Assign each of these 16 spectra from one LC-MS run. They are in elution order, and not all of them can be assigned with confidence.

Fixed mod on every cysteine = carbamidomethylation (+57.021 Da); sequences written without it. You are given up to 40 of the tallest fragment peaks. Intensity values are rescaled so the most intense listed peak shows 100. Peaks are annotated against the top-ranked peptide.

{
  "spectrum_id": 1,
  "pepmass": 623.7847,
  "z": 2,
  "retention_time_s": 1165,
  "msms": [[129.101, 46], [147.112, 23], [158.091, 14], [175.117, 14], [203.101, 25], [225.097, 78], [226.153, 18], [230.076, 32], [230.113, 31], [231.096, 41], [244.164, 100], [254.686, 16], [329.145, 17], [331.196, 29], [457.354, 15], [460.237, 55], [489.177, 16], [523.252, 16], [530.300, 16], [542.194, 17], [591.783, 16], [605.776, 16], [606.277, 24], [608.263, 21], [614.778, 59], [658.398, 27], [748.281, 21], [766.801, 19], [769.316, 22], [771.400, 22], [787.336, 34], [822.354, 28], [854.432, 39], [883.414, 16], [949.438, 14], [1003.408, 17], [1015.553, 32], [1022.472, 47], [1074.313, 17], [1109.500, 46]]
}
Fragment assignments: 244.164: y(2), 225.097: b(2), 614.778: precursor-18^2, 460.237: y(4), 1022.472: y(9), 129.101: y(1)-18, 1109.500: y(10), 787.336: b(7), 331.196: y(3), 822.354: y(7), 147.112: y(1), 769.316: b(7)-18, 226.153: y(2)-18, 1003.408: b(9)
Best hit: HSSIGSW(diox)ESPK
Chance of being right: 85%
Close rivals: none found
Elemental formula: C53H79N15O20
Error: -6.2 ppm
Bond coverage: 7 of 10
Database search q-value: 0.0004
Order not shown by the fragments: S3-I4, G5-W7

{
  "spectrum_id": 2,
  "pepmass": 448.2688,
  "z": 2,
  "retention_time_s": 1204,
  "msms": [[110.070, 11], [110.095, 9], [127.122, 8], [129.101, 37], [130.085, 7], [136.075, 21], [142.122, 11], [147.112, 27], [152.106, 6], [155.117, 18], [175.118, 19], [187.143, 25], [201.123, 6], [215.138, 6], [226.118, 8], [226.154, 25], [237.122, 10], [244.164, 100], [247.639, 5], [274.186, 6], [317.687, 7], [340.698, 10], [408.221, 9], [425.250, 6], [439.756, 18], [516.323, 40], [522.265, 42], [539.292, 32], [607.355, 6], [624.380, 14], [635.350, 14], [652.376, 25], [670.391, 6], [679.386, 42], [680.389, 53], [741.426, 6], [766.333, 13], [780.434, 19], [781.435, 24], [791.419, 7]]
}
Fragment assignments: 244.164: y(2), 522.265: b(5)-17, 129.101: y(1)-18, 539.292: b(5), 147.112: y(1), 226.154: b(2), 652.376: b(6), 155.117: b(1), 439.756: precursor-17^2, 635.350: b(6)-17, 624.380: a(6), 408.221: b(4)-17, 127.122: a(1), 130.085: y(1)-17, 317.687: b(6)-18^2, 741.426: y(7), 425.250: b(4), 670.391: y(6)
Best hit: (+26)-KAQANIPK
Chance of being right: 90%
Close rivals: none found
Error: -6.3 ppm
Bond coverage: 6 of 7
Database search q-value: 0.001
Order not shown by the fragments: Q3-A4

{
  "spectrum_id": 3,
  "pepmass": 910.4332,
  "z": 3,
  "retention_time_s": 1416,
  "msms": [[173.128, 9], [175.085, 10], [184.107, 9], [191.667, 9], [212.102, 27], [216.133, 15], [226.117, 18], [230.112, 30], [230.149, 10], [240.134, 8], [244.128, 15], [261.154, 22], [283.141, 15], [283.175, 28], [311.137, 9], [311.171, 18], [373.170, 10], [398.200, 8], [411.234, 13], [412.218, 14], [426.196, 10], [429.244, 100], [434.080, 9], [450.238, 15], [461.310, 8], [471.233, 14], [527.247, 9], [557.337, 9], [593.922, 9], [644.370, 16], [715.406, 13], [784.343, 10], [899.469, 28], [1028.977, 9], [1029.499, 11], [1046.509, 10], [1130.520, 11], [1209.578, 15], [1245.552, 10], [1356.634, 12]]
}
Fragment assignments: 429.244: y(4), 230.112: b(3), 899.469: y(8)-18, 212.102: b(3)-18, 261.154: y(2), 311.171: b(4)-18, 644.370: y(6), 1209.578: y(10), 244.128: y(2)-17, 450.238: y(8)-18^2, 283.141: internal FY-28, 216.133: internal SK, 412.218: y(4)-17, 715.406: y(7), 411.234: y(4)-18, 1356.634: y(11), 1029.499: y(9)-17, 1130.520: b(11), 373.170: internal EDK, 426.196: b(5)-18, 1046.509: y(9), 230.149: internal TK, 1245.552: b(12), 527.247: b(6)-18, 1028.977: y(17)^2, 557.337: y(5), 311.137: internal FY
Best hit: AGTVDTKAEQEDKFYEW(ox)ASKPANK
Chance of being right: 75%
Close rivals: none found

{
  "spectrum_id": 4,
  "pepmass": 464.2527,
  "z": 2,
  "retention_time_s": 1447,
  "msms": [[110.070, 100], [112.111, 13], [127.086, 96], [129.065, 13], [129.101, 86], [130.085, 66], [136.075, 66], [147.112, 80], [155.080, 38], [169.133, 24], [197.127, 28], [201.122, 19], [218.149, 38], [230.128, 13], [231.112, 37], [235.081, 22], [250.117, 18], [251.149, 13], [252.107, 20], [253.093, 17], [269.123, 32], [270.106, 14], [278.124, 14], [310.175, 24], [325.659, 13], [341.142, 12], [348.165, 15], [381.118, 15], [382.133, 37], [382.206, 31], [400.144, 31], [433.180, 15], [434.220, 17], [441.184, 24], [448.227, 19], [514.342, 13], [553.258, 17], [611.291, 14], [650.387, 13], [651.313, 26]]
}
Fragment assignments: 110.070: H immonium, 129.101: y(1)-18, 147.112: y(1), 130.085: y(1)-17, 136.075: Y immonium, 218.149: y(2), 269.123: b(4)-17^2, 441.184: b(3), 201.122: y(2)-17, 611.291: b(5), 278.124: b(2), 650.387: y(6)
Best hit: (+26)-NHYIGVAK
Chance of being right: 85%
Close rivals: none found
Error: -7.1 ppm
Bond coverage: 5 of 7
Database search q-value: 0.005
Order not shown by the fragments: N1-H2, I4-G5

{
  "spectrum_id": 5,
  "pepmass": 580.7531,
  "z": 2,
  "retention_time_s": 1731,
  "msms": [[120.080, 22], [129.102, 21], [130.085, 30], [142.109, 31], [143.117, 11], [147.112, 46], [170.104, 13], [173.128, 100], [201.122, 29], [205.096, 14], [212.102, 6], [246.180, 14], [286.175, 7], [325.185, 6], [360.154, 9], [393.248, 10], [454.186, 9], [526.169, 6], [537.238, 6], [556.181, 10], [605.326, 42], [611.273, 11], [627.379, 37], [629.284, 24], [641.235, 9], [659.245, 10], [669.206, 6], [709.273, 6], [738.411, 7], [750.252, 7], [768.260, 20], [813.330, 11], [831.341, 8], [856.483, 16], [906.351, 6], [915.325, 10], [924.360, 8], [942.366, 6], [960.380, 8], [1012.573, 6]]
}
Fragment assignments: 173.128: a(2), 147.112: y(1), 605.326: y(5), 130.085: y(1)-17, 201.122: b(2), 120.080: F immonium, 129.102: y(1)-18, 768.260: b(7), 246.180: y(2), 813.330: y(7)-18, 393.248: y(3), 915.325: b(8), 556.181: b(5), 360.154: internal PDF, 960.380: y(8), 831.341: y(7), 750.252: b(7)-18, 942.366: y(8)-18, 537.238: y(9)^2
Best hit: SLESDPDFVK with an aluminium ion in place of three protons (+23.958 Da) (unlocalised)
Chance of being right: 90%
Close rivals: none found

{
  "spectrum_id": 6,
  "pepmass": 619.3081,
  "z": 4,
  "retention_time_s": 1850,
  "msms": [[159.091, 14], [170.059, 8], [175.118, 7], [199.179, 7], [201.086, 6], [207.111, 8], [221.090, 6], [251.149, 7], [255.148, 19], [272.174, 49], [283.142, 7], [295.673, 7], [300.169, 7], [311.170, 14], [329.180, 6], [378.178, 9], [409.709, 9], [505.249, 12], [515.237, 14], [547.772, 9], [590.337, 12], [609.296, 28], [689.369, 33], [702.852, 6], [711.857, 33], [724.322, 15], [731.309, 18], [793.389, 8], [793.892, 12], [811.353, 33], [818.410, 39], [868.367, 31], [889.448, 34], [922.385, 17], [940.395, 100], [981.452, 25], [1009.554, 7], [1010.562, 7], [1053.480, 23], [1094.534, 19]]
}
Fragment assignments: 818.410: b(7), 889.448: b(8), 689.369: b(6), 711.857: y(13)^2, 868.367: y(7), 981.452: y(8), 1094.534: y(9), 731.309: y(6), 515.237: y(4), 793.892: y(14)^2 isotope, 505.249: b(4), 378.178: y(3), 547.772: y(9)^2, 409.709: b(7)^2, 793.389: y(14)^2, 251.149: b(2), 702.852: y(13)-18^2, 329.180: internal GATV, 221.090: internal YG, 201.086: internal AE
Best hit: HIH(ox)TLAEAYGATVILHTDHCAK
Chance of being right: 70%
Close rivals: H(ox)IHTLAEAYGATVILHTDHCAK [5%]

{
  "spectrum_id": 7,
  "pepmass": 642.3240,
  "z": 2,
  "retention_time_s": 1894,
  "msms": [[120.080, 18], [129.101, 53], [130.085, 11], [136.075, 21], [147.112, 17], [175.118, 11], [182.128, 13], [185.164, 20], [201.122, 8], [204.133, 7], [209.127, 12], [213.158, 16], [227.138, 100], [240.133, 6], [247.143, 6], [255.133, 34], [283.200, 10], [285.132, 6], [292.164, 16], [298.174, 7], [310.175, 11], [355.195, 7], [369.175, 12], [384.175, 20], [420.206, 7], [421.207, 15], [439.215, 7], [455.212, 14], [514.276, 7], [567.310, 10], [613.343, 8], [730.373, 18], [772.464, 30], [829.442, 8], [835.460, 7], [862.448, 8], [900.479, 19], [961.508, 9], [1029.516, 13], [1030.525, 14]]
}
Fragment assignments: 227.138: a(2), 129.101: y(1)-18, 255.133: b(2), 136.075: Y immonium, 384.175: b(3), 900.479: y(7), 730.373: y(5), 147.112: y(1), 292.164: y(2)-18, 421.207: y(3)-18, 455.212: b(4), 1030.525: y(8) isotope, 1029.516: y(8), 310.175: y(2), 130.085: y(1)-17, 567.310: y(4), 829.442: y(6), 439.215: y(3)
Best hit: (+26)-DLEAVYKEYK
Chance of being right: 90%
Close rivals: none found
Error: -8.6 ppm
Bond coverage: 8 of 9
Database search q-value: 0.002
Order not shown by the fragments: D1-L2

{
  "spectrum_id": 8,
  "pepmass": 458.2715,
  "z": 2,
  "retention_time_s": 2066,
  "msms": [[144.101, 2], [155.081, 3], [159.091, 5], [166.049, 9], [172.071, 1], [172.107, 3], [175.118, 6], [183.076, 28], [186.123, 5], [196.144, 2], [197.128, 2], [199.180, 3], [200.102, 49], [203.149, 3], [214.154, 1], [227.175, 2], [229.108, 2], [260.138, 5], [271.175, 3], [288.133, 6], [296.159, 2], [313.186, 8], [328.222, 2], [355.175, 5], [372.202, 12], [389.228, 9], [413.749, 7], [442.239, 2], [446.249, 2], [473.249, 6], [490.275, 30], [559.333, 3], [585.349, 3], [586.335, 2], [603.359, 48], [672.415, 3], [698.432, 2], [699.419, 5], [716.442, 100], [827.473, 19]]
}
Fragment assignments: 716.442: y(5), 200.102: b(2), 603.359: y(4), 490.275: y(3), 183.076: b(2)-17, 827.473: y(6)-17, 372.202: y(2)-17, 389.228: y(2), 313.186: b(3), 413.749: y(6)-18^2, 473.249: y(3)-17, 288.133: internal TW, 159.091: W immonium, 260.138: internal TW-28, 186.123: y(1)-17, 699.419: y(5)-17, 203.149: y(1), 172.107: a(2), 585.349: y(4)-18, 199.180: internal LL-28, 586.335: y(4)-17, 698.432: y(5)-18, 227.175: internal LL, 328.222: internal LLT, 296.159: b(3)-17
Best hit: AQLLTWR(me2)
Chance of being right: 90%
Close rivals: none found
Elemental formula: C43H70N12O10
Error: -5.8 ppm
Bond coverage: 5 of 6
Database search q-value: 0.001
Order not shown by the fragments: A1-Q2

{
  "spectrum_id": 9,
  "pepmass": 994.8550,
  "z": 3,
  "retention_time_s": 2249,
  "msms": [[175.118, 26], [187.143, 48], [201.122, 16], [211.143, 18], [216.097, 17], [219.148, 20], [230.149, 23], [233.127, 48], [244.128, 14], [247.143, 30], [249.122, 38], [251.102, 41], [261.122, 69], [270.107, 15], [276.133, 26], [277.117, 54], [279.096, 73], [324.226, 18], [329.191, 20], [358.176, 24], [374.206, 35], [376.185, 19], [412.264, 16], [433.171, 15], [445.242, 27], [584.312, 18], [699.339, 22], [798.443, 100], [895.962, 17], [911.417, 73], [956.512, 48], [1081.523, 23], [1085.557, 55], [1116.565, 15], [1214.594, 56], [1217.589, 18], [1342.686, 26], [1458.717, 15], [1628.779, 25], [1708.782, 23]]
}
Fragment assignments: 911.417: y(8), 187.143: a(2), 1081.523: y(10), 699.339: y(6), 584.312: y(5), 412.264: y(3)
Best hit: TLPYIALVTKPGVTM(ox)ADLGIPDDGDHKK at M+1
Chance of being right: 50%
Close rivals: TLPYIALVTKP(ox)GVTMADLGIPDDGDHKK at M+1 [10%]

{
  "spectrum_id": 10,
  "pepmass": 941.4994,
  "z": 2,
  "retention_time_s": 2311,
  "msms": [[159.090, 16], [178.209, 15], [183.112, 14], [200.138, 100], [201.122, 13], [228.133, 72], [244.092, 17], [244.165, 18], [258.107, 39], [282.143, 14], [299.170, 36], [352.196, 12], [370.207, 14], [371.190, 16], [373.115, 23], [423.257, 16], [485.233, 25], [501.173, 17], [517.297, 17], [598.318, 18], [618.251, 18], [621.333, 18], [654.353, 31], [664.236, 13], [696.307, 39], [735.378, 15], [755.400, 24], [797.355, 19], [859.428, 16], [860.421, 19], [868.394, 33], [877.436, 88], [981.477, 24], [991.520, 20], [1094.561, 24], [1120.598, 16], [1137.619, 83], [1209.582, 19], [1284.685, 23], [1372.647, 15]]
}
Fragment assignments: 200.138: a(2), 1137.619: y(10), 228.133: b(2), 258.107: internal NE(me), 299.170: b(3), 654.353: y(5), 485.233: b(5), 755.400: y(6), 1284.685: y(11), 598.318: b(6), 621.333: internal PTALTH, 517.297: y(4), 1120.598: y(10)-17, 371.190: internal NE(me)I, 370.207: b(4), 282.143: b(3)-17, 352.196: b(4)-18
Best hit: NIAADLFPTALTHNE(me)IK
Chance of being right: 85%
Close rivals: none found
Elemental formula: C85H136N22O26
Error: -8.2 ppm
Bond coverage: 9 of 16
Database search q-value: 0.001
Order not shown by the fragments: N1-I2, P8-L11, N14-K17

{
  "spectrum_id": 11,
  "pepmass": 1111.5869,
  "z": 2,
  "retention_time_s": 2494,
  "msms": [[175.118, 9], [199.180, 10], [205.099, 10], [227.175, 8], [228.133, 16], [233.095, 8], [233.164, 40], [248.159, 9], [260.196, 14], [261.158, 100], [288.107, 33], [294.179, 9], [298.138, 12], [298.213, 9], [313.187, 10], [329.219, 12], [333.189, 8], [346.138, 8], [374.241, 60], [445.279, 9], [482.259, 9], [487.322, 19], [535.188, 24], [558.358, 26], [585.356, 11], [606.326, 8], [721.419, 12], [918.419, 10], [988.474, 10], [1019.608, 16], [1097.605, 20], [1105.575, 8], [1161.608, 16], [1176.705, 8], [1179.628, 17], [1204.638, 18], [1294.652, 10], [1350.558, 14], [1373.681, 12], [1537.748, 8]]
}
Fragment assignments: 261.158: b(2), 374.241: b(3), 233.164: a(2), 558.358: b(5), 487.322: b(4), 1179.628: y(11), 1161.608: y(11)-18, 228.133: internal NL, 260.196: y(2), 721.419: y(6), 1294.652: y(12), 313.187: internal IAQ, 199.180: internal II-28, 298.213: internal IIA, 445.279: internal FIIA, 227.175: internal II, 1105.575: y(10)-17
Best hit: LFIIAQNQN(deam)GSSNLYALNIK
Chance of being right: 75%
Close rivals: none found

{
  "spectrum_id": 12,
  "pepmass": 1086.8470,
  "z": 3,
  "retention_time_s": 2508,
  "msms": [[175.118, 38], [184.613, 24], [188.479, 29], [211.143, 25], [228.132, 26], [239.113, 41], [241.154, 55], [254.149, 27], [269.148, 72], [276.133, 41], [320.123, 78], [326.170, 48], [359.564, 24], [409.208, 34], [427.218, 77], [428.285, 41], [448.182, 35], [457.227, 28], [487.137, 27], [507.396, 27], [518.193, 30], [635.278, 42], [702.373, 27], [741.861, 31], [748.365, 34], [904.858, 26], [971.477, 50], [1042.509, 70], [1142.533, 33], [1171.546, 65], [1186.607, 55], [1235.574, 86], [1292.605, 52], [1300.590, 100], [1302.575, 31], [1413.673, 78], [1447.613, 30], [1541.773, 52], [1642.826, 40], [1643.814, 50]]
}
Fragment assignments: 1300.590: y(11), 1413.673: y(12), 320.123: b(3), 1042.509: y(9), 1171.546: y(10), 1541.773: y(13), 971.477: y(8), 1642.826: y(14), 175.118: y(1), 448.182: b(4)
Best hit: DGFQQVIWTDDATHTKLEEAGTMNVFFR at M+2
Chance of being right: 90%
Close rivals: none found
Elemental formula: C145H214N38O46S
Bond coverage: 10 of 27
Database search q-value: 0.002
Order not shown by the fragments: D1-F3, Q5-H14, G21-F27

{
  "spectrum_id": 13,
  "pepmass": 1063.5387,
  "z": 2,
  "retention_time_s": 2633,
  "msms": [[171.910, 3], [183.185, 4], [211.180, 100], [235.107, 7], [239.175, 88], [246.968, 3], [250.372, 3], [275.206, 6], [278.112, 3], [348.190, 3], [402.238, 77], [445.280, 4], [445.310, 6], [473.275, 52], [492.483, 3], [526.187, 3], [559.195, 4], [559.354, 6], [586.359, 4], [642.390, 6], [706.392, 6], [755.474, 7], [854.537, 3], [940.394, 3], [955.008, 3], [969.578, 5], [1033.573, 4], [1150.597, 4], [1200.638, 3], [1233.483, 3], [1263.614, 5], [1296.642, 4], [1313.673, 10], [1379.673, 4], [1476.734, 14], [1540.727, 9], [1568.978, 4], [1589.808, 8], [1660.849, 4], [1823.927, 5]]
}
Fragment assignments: 211.180: a(2), 239.175: b(2), 402.238: b(3), 473.275: b(4), 1476.734: y(13)-64, 1313.673: y(12)-64, 1540.727: y(13), 1589.808: y(14)-64, 755.474: y(7)-64, 235.107: internal YA, 275.206: y(2), 559.354: y(5), 642.390: y(6)-64, 706.392: y(6), 445.310: y(4), 1263.614: y(11), 1660.849: y(15)-64, 445.280: a(4), 586.359: b(5), 1033.573: y(9), 348.190: internal IYA, 278.112: internal YN
Best hit: (+26)-VIYAIYNDDDVLM(ox)NAVKK
Chance of being right: 90%
Close rivals: none found
Error: -6.4 ppm
Bond coverage: 10 of 17
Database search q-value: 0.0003
Order not shown by the fragments: V1-I2, Y6-N7, D10-L12, A15-V16

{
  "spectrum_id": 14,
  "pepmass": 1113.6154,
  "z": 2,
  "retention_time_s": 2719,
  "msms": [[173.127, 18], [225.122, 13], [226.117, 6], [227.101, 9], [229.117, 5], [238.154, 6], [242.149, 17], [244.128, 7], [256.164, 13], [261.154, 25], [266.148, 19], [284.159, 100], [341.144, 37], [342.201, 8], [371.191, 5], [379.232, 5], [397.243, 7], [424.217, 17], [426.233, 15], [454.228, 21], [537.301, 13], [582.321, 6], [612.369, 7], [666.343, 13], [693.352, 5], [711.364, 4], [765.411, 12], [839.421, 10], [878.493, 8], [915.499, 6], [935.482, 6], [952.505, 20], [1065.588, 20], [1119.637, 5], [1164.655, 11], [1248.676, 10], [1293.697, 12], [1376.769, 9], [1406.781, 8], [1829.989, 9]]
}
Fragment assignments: 284.159: b(2), 341.144: internal PEN, 261.154: y(2), 454.228: internal IPEN, 266.148: b(2)-18, 424.217: y(3), 242.149: internal QI, 256.164: a(2), 666.343: y(5), 537.301: y(4), 765.411: y(6), 1248.676: y(10), 227.101: internal PE, 1376.769: y(11), 1829.989: y(15), 342.201: internal IVE, 878.493: y(7), 244.128: y(2)-17, 397.243: b(3), 915.499: y(15)^2, 582.321: internal PENIK, 1119.637: y(9), 229.117: internal VE, 379.232: b(3)-18, 371.191: internal EQL, 711.364: internal PENIKE
Best hit: (ac)-LQIPENIKEQLIVELYNK
Chance of being right: 80%
Close rivals: none found

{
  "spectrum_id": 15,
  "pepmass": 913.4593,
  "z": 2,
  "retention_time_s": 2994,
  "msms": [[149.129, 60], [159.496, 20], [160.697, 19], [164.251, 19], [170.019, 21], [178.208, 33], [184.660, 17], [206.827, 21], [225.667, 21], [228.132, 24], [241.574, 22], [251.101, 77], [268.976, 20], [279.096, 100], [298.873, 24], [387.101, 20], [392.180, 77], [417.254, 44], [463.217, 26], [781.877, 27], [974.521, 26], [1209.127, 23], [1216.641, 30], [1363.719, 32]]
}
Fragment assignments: 279.096: b(2), 251.101: a(2), 392.180: b(3), 417.254: y(3), 1363.719: y(11), 1216.641: y(10), 974.521: y(8), 463.217: b(4)
Best hit: DYLAFLEDILTDNRK
Chance of being right: 85%
Close rivals: none found
Elemental formula: C82H128N20O27
Error: -11.9 ppm
Bond coverage: 6 of 14
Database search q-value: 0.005
Order not shown by the fragments: D1-Y2, L6-E7, D8-D12, N13-K15

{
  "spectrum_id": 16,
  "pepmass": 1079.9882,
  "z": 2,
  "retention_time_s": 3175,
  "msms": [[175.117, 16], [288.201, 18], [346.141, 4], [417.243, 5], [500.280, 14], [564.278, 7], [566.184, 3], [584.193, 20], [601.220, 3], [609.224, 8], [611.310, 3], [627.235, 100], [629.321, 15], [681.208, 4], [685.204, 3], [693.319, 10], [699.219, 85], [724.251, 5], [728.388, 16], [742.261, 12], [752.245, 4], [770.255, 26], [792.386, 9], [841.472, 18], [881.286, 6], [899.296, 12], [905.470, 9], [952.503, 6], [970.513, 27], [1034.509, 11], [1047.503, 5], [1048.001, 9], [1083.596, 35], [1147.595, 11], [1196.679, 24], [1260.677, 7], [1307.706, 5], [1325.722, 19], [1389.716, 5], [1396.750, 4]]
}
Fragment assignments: 699.219: b(6), 1083.596: y(9)-64, 970.513: y(8)-64, 770.255: b(7), 1196.679: y(10)-64, 584.193: b(5), 1325.722: y(11)-64, 841.472: y(7)-64, 288.201: y(2), 175.117: y(1), 728.388: y(6)-64, 629.321: y(5)-64, 500.280: y(4)-64, 899.296: b(8), 742.261: a(7), 1034.509: y(8), 1147.595: y(9), 693.319: y(5), 792.386: y(6), 905.470: y(7), 564.278: y(4), 1260.677: y(10), 881.286: b(8)-18, 1389.716: y(11), 417.243: y(3), 752.245: b(7)-18, 1396.750: y(12)-64, 681.208: b(6)-18, 346.141: b(3), 566.184: b(5)-18
Best hit: VDMVDDAELLELVEM(ox)EIR with an aluminium ion in place of three protons (+23.958 Da); the site is not settled
Chance of being right: 90%
Close rivals: none found

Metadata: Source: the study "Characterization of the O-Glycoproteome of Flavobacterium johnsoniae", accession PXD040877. The sample originates from Flavobacterium johnsoniae UW101. Sample details: strain: UW101; material: soluble fraction; extract: SDS-PAGE gel bands, trypsin digest. The proteins had been digested by trypsin. Instrument = Orbitrap Fusion Lumos.